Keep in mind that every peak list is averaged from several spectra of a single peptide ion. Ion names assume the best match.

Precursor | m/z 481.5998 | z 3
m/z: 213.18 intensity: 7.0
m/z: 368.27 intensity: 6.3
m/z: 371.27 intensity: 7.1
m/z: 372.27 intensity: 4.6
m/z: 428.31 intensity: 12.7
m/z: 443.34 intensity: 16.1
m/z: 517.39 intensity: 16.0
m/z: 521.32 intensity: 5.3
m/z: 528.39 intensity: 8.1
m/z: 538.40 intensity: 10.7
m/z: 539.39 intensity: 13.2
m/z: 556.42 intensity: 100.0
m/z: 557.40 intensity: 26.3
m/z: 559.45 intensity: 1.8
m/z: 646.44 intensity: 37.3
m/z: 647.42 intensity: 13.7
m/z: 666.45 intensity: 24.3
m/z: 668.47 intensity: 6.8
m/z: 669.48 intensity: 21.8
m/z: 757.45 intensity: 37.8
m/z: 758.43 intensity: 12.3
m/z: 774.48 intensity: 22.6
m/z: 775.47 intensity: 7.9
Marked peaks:
  517.39 y4
  646.44 y5
  774.48 y6
  443.34 b4
  556.42 b5
  669.48 b6
  371.27 y3-NH3
  757.45 y6-NH3
  368.27 b3-H2O
  538.40 b5-H2O
  539.39 b5-NH3
  528.39 b9(2+) or a5
  557.40 b5+i
  647.42 y5+i
  758.43 y6-NH3+i
  775.47 y6+i
Peptide: KQEGLLQEEIQK (high, 99%)
Formula: C62H107N17O22 | Theoretical neutral mass: 1441.7777 Da | Intensity explained: 85% | Order not shown by the fragments: K1-G4, E9-K12

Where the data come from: Organism: Zea mays. The method of fragmentation was HCD. Fragments were measured at unit resolution, so match them within 0.5 m/z.